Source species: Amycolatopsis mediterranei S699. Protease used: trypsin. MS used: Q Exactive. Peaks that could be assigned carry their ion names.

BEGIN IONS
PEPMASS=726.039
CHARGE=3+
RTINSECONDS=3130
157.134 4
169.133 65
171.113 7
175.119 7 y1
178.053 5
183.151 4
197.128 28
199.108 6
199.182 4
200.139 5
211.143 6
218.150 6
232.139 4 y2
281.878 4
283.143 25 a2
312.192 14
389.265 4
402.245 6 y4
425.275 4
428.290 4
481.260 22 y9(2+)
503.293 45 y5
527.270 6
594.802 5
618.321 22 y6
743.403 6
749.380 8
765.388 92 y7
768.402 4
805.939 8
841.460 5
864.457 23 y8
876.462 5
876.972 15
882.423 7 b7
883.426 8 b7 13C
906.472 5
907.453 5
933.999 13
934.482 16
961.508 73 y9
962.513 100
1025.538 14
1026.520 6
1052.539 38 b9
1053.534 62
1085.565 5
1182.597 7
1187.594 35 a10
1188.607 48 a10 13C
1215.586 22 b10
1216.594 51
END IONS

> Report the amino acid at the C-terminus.
Arginine, i.e. R.

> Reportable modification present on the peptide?
No, nothing to report.

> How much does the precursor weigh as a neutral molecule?
Computed: 2175.095 Da. Method: (m/z − 1.00728) × 3.

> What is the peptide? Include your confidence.
1. FYFRPGNLGYPVFDTAVGR (prob. 99%)